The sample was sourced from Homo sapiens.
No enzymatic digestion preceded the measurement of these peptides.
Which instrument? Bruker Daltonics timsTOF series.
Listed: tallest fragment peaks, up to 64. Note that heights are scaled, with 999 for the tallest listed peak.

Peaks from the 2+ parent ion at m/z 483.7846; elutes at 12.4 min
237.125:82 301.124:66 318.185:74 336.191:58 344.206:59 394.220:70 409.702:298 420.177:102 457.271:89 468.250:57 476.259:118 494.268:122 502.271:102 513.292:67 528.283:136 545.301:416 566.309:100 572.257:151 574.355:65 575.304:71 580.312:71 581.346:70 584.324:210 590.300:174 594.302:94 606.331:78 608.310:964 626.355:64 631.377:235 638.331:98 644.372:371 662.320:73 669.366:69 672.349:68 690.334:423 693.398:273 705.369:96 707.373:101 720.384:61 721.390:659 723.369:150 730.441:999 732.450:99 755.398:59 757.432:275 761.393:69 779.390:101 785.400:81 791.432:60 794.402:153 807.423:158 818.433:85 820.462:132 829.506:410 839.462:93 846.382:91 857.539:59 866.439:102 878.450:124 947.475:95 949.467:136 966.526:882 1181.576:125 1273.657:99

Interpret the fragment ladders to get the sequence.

In neutral form, the 2+ precursor at m/z 483.7846 has a mass of 965.555 Da.

y ions, from the C-terminus, starting at water plus a proton (19.018):
y 574.355: +555.337 = residues left unassigned
y 631.377: +57.022 = G
y 730.441: +99.064 = V
y 829.506: +99.065 = V
Remainder from the last y ion to MH+: 137.06 = H

Series: b; read from: N-terminus; start: a proton (1.007):
b 494.268: +493.261 = residues left unassigned
b 608.310: +114.042 = N
b 721.390: +113.080 = L/I
b 820.462: +99.072 = V
From the final b ion to the full peptide (MH+, water subtracted): 128.09 = K

From b 494.268, y 574.355 and the neutral mass: 101.05 = T

HVVGTNIVK matches; calculated mass 965.566 Da. Caveat: nothing in these steps tells L from I.

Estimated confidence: 99%
Fragment ions: {"b3-H2O": 318.185, "b5-H2O": 476.259, "b5": 494.268, "y5": 574.355, "a6": 580.312, "b6-H2O": 590.300, "b6": 608.310, "y6": 631.377, "a7": 693.398, "b7": 721.390, "y7": 730.441, "b8": 820.462, "y8": 829.506}